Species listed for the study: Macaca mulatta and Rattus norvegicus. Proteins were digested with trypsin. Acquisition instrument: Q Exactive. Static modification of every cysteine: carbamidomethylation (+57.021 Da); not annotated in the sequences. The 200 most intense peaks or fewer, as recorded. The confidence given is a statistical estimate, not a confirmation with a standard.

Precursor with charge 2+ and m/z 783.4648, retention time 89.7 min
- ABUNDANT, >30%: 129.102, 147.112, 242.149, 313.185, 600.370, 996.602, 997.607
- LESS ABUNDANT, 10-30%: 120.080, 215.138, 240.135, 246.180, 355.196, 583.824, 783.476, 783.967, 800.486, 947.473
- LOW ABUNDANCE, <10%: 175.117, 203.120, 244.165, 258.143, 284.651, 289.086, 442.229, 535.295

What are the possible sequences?
IQAEKPVSIPSAVVK
P(correct): 99%
Could also be: n/a

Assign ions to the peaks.
y1-H2O 129.102, y1 147.112, EK-H2O internal 240.135, b2 242.149, y2 246.180, EK internal 258.143, b3 313.185, EKP internal 355.196, b4 442.229, y6 600.370, y8 800.486, y10 996.602, y10 isotope 997.607

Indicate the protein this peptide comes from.
Reticulon (EGK_06080, G7NCQ8, Macaca mulatta), residues 519 to 533; the same sequence is also encoded elsewhere (other genes: 1).

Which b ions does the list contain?
b2, b3 and b4.

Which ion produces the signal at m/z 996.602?
At m/z 996.602 the ion is y10, which denotes the last 10 residues (PVSIPSAVVK), charge 1+.

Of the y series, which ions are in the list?
y1, y2, y6, y8 and y10.